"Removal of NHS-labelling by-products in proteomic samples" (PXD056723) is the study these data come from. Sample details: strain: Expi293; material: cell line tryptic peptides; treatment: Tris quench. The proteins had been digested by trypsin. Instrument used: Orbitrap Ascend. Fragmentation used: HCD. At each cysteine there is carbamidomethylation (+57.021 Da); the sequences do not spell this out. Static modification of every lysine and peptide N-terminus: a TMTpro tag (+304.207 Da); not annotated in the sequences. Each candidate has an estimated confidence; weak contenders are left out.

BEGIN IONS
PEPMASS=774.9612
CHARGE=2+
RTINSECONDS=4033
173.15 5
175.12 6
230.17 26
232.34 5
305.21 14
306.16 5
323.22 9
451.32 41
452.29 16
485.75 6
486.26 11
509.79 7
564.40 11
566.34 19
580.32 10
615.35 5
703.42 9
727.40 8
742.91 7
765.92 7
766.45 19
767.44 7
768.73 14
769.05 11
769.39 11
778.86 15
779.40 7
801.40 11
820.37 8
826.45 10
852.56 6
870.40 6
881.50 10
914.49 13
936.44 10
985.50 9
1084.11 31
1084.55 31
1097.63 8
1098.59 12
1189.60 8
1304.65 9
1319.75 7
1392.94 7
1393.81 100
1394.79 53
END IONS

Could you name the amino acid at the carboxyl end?
The residue is lysine (K).

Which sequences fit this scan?
FYGELALK (confident, 98%)

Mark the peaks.
| m/z | ion |
|---|---|
| 451.32 | y1 |
| 766.45 | precursor-17^2 |
| 452.29 | b1 |
| 305.21 | cleaved tag |
| 914.49 | b5 |
| 1098.59 | b7 |
| 564.40 | y2 |
| 801.40 | b4 |
| 1097.63 | y7 |
| 615.35 | b2 |

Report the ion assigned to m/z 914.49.
The peak at m/z 914.49 is the ion b5, which here means the first 5 residues (FYGEL), charge 1+.

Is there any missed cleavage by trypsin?
No.